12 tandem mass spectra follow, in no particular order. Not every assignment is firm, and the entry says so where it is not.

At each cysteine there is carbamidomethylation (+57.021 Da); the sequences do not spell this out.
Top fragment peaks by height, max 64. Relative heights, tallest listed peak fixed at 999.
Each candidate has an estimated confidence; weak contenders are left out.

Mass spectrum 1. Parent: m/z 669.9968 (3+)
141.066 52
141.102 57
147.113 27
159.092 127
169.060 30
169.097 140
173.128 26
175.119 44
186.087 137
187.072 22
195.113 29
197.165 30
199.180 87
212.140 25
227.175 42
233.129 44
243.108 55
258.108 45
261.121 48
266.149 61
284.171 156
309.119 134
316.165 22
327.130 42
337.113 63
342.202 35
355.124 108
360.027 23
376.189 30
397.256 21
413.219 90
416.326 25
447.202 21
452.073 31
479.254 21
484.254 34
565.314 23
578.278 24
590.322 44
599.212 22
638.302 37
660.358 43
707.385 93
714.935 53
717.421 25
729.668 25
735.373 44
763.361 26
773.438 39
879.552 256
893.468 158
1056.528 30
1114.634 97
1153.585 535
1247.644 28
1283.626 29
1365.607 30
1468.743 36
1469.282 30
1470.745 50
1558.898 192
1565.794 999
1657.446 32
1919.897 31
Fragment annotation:
y1	147.11
y2	284.17
y3	397.26
y5	707.39
y6	893.47
y7	1056.53
y8	1153.59
y11	1468.74
y12	1565.79
b2	186.09
b3	243.11
y9-NH3	1283.63
y16-NH3	1919.90
b2-NH3	169.06
b4-NH3	355.12
int(AP-CO)	141.10
int(AP)	169.10
int(GE)	187.07
int(PP)	195.11
int(PY-CO)	233.13
int(GEA)	258.11
int(PY)	261.12
int(APP)	266.15
int(PAF)	316.17
int(PPAF)	413.22
int(PYW)	447.20
imm. W	159.09
Best hit: ANGEAPPAFPYWYFLHK, 99%
Modified residues: none
Precursor mass error: +0.3 ppm

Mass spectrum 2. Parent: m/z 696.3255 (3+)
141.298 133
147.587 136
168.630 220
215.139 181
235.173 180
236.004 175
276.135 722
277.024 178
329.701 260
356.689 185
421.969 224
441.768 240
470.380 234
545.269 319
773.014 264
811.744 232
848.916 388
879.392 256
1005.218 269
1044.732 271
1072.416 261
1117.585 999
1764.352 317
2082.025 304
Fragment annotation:
y10	879.39
y12²⁺	545.27
y19²⁺	848.92
Best hit: DSSTPGPGEGIPLSNGGGGSTSR, 60%

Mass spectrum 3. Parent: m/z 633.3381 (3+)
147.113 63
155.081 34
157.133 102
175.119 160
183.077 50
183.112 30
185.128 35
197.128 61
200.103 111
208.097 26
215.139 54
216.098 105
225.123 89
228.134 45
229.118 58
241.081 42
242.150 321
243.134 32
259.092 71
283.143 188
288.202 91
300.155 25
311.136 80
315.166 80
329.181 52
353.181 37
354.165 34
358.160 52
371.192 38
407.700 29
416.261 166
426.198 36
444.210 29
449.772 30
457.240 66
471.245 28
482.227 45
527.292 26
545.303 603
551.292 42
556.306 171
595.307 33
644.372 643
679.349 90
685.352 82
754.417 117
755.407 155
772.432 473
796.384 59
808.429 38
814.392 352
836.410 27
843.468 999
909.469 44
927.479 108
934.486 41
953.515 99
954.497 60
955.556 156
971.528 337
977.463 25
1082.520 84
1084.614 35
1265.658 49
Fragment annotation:
y1	175.12
y2	288.20
y3	416.26
y4	545.30
y5	644.37
y6	772.43
y7	843.47
y8	971.53
y9	1084.61
b2	242.15
b3	329.18
b4	457.24
b5	556.31
b6	685.35
b7	814.39
b8	927.48
y4-H2O	527.29
y6-H2O	754.42
y6-NH3	755.41
y8-H2O	953.52
y8-NH3	954.50
b2-NH3	225.12
b7-H2O	796.38
b8-H2O	909.47
int(QA)	200.10
int(EL-CO)	215.14
int(QS)	216.10
int(QV)	228.13
int(VE)	229.12
int(EE-H2O)	241.08
int(EL)	243.13
int(EE)	259.09
int(SQV)	315.17
int(ELQ-H2O)	353.18
int(VEE)	358.16
int(ELQ)	371.19
int(SQVE)	444.21
int(VEEL)	471.25
Best hit: LQSQVEELQAQVEQLR, 99%
Modified residues: none
Precursor mass error: +1.0 ppm

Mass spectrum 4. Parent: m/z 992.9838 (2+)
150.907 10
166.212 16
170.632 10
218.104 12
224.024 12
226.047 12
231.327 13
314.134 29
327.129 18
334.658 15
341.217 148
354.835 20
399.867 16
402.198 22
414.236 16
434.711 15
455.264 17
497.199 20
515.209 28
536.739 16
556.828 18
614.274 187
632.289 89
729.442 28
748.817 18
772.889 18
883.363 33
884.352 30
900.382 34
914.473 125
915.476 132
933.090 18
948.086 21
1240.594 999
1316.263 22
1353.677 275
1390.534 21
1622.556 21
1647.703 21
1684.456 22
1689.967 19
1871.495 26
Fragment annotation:
y3	341.22
y4	455.26
y8	914.47
y11	1240.59
y12	1353.68
b6	632.29
b3-H2O	314.13
b5-H2O	515.21
b6-H2O	614.27
int(PND)	327.13
int(TSNV)	402.20
int(SNVL)	414.24
y8 13C	915.48
Best hit: ETTSNVLPNDPFNTNPPK, 90%
Modified residues: none
Precursor mass error: -0.4 ppm

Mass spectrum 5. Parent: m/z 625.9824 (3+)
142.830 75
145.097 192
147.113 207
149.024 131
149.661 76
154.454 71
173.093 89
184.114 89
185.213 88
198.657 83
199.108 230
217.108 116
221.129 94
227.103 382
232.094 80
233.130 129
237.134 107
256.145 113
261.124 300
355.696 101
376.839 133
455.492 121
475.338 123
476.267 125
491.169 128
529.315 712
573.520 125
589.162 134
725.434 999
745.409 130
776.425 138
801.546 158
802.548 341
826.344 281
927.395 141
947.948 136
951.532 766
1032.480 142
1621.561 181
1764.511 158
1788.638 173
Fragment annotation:
y1	147.11
y4	529.32
y6	725.43
y8	951.53
y8²⁺	476.27
b6	826.34
Best hit: WTYDPYVPEPVPWVK, 90%
Modified residues: none
Precursor mass error: +0.6 ppm

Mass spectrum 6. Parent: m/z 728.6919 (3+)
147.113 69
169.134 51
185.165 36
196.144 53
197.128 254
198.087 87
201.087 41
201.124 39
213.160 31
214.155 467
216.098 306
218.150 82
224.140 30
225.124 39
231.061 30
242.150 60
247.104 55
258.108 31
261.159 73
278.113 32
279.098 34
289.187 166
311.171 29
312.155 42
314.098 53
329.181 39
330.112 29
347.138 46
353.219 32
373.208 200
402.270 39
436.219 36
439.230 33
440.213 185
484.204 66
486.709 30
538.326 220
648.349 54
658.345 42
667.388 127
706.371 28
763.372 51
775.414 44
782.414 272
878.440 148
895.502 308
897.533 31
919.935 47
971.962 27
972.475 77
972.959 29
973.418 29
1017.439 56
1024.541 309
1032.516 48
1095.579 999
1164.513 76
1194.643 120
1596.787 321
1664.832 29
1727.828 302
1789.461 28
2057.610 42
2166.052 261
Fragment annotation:
y1	147.11
y2	218.15
y3	289.19
y4	402.27
y6	667.39
y7	782.41
y8	895.50
y9	1024.54
y10	1095.58
y11	1194.64
y12²⁺	648.35
y14²⁺	763.37
y15	1596.79
y16	1727.83
y18²⁺	971.96
b2	242.15
b3	329.18
y2-NH3	201.12
y17-NH3²⁺	919.94
b2-H2O	224.14
b2-NH3	225.12
b3-H2O	311.17
b3-NH3	312.16
b4-H2O	439.23
b4-NH3	440.21
a2	214.16
int(SQ-H2O)	198.09
int(AE)	201.09
int(SQ)	216.10
int(DD)	231.06
int(SQM)	347.14
Best hit: QISQMADDTVAELDQHLAAK, 99%
Modified residues: none
Precursor mass error: +0.5 ppm

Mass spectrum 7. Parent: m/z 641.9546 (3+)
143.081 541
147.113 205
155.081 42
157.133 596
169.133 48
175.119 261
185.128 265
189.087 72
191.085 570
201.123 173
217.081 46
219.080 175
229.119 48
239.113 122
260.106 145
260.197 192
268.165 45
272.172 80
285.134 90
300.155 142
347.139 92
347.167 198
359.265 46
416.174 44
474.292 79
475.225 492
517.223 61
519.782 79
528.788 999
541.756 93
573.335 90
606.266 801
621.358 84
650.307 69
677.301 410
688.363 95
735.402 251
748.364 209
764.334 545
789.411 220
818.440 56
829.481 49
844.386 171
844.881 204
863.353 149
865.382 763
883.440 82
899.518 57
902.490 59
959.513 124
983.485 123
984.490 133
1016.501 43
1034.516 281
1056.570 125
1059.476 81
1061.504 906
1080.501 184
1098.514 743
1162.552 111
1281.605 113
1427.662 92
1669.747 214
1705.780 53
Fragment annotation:
y1	175.12
y3	347.17
y4	475.23
y5	606.27
y6	677.30
y7	764.33
y8	865.38
y10	1061.50
y11	1162.55
y12²⁺	650.31
y15	1705.78
b2	219.08
b3	347.14
b7	863.35
b9	1059.48
y12-H2O	1281.61
y15-H2O²⁺	844.39
y15-NH3²⁺	844.88
a2	191.09
int(TS)	189.09
int(VT)	201.12
int(HT)	239.11
int(MQ)	260.11
int(FH)	285.13
int(MFH)	416.17
int(MFHT)	517.22
Best hit: SMQMFHTPVTSAMQGDR, 99%
Modified residues: none
Precursor mass error: -0.9 ppm

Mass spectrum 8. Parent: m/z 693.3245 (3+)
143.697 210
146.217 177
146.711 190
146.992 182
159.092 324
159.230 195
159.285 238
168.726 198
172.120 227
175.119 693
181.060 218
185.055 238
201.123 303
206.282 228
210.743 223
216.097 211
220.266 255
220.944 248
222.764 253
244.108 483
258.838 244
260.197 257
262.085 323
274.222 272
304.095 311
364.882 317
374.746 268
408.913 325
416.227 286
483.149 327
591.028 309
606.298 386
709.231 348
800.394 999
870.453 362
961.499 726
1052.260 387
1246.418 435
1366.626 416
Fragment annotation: -
Best hit: unassigned

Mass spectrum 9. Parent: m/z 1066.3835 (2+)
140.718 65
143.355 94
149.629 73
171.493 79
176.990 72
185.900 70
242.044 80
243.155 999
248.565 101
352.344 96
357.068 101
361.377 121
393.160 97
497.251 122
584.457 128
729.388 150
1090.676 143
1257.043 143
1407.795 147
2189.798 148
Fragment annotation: -
Best hit: not identified

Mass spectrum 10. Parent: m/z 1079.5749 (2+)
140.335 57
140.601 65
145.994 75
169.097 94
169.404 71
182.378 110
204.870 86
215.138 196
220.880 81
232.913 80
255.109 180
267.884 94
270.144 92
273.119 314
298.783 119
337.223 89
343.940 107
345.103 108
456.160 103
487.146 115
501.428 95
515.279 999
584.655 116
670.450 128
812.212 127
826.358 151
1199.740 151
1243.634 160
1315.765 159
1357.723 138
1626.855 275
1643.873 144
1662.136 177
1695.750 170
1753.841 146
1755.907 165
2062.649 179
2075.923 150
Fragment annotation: -
Best hit: unknown

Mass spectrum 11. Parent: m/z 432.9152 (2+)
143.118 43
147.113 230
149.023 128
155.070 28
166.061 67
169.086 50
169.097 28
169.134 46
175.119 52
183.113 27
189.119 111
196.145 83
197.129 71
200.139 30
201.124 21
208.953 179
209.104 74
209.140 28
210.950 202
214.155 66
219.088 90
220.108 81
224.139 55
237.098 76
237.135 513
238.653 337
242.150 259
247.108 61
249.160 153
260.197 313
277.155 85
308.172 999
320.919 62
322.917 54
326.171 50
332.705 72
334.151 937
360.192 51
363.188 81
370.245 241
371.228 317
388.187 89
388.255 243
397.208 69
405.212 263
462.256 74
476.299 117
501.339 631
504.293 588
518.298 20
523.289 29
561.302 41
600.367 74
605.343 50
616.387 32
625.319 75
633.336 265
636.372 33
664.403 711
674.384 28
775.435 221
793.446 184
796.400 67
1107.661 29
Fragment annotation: -
Best hit: unassigned

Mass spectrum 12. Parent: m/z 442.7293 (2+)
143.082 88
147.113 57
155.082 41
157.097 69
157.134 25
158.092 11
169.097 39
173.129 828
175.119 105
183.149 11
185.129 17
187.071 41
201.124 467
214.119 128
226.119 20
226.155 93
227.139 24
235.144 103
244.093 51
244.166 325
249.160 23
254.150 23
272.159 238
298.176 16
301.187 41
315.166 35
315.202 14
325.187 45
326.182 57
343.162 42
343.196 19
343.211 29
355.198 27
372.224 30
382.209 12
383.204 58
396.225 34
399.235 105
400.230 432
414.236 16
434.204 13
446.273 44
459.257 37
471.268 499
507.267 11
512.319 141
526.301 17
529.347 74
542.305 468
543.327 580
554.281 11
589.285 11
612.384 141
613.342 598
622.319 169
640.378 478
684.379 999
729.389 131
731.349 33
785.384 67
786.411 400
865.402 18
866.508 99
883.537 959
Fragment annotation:
y1	147.11
y2	244.17
y3	301.19
y4	372.22
y5	459.26
y6	622.32
y7	785.38
y2-H2O	226.16
y2-NH3	227.14
y4-NH3	355.20
a2	235.14
Best hit: VYYSAGPK, 90%
Modified residues: none
Precursor mass error: +0.1 ppm

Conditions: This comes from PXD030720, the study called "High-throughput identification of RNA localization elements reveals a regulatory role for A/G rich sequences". Sample origin: Mus musculus. Proteins were subjected to digestion with trypsin. Instrument: Q Exactive HF. These are deconvoluted peaks, so an ion of higher charge, the precursor included, can appear at its 1+ m/z.